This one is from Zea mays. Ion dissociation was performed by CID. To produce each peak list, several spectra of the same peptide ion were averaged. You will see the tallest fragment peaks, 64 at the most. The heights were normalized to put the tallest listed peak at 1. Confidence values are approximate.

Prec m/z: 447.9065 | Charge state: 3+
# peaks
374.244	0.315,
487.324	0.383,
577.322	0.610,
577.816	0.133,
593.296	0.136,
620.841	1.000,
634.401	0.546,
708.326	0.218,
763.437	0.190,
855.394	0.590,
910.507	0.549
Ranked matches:
  TSDKFEFIVQK (confident, 99%)
Mods: none
Chemical formula: C62H96N14O19
Monoisotopic mass: 1340.6976 Da
Share of listed intensity explained: 97%
Residues the ladder does not order: D3-K4, V9-K11
Ion assignments: 374.244 -> y3; 487.324 -> y4; 577.322 -> y9^2; 577.816 -> y9^2+i; 620.841 -> y10^2; 634.401 -> y5; 708.326 -> b6; 763.437 -> y6; 855.394 -> b7; 910.507 -> y7